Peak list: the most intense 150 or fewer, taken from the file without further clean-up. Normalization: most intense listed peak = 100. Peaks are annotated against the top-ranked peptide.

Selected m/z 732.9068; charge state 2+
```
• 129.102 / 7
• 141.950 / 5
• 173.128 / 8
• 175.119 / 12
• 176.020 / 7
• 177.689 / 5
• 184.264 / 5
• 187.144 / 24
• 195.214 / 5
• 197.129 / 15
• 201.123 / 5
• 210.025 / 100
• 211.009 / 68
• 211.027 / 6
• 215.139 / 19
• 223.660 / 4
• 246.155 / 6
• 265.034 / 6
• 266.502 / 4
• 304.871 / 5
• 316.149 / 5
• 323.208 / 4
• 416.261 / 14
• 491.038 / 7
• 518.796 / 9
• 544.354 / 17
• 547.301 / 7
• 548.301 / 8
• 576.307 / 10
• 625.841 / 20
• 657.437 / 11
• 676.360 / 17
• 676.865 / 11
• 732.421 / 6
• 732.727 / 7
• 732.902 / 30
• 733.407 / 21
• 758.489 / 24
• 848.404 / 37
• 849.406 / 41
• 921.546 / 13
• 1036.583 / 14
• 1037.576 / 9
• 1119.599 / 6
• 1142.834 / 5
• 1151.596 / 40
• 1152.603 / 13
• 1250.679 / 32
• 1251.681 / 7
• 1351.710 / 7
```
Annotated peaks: 175.119 is y1 +R, 246.155 is y2 +A, 416.261 is y4 +AV, 544.354 is y5 +K, 657.437 is y6 +I, 758.489 is y7 +T, 921.546 is y8 +Y, 1036.583 is y9 +D, 518.796 is y9^2, 1151.596 is y10 +N(+0.98), 576.307 is y10^2, 1250.679 is y11 +V, 625.841 is y11^2, 1351.710 is y12 +T, 676.360 is y12^2, 215.139 is b2 +IT, 197.129 is b2-18, 187.144 is a2, 732.902 is parent^2, 173.128 is int(TV-28), 201.123 is int(TV), 316.149 is int(TVN(+0.98)), 676.865 is y12^2 M+1, 733.407 is parent^2 M+1, 1152.603 is y10 M+1, 1251.681 is y11 M+1
Suggested sequence: ITVN(+0.98)DYTIKAVAR [99%]
Modified residues: deamidation on N4; Mass error: +0.4 ppm; Bond coverage: 11 of 12; Order not shown by the fragments: A10-V11

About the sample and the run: Species in the dataset: Leishmania tarentolae and Trypanosoma cruzi cruzi. For digestion, trypsin was used. Mass spectrometer: Q Exactive.